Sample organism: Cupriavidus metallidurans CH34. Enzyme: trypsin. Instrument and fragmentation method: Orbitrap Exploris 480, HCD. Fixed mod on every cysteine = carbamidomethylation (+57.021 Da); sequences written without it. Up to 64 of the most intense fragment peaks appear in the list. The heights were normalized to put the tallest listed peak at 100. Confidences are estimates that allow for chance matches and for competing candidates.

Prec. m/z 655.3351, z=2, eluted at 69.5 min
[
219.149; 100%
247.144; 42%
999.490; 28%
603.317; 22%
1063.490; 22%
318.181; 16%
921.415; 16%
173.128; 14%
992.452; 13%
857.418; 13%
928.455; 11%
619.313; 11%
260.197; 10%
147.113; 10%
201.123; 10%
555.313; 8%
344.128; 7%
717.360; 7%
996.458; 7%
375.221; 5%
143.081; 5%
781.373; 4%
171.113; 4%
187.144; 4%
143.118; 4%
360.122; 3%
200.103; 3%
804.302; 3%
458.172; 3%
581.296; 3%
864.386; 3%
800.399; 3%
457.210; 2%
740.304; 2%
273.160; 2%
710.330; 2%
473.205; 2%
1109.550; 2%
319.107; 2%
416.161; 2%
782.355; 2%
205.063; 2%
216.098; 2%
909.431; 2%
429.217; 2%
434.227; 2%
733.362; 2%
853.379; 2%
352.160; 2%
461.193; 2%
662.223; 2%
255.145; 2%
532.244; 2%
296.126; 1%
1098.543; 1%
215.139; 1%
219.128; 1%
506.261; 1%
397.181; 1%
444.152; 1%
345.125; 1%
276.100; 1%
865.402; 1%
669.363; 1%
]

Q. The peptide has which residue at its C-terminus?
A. Lysine, i.e. K.

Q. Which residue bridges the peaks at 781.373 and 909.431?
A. Spacing 128.058 -> glutamine (Q), residue mass 128.059.

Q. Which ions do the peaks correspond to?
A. 147.113 = y1+; 173.128 = a2+; 201.123 = b2+; 434.227 = y4+; 581.296 = y5+; 603.317 = y11-NH3++; 710.330 = y6+; 781.373 = y7+; 909.431 = y8+; 996.458 = y9+; 1109.550 = y10+

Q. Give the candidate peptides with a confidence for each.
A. SLISQAEFDTAK
Estimated confidence: almost certain
Alternative assignments: n/a
Probable co-eluting peptide: FVAAGM(+15.99)NPMDLK/2 at m/z 655.32, with 247.144 = b2+; 260.197 = y2+; 318.181 = b3+; 375.221 = y3+; 506.261 = y4+; 717.360 = y6+; 921.415 = y8+; 992.452 = y9+; 1063.490 = y10+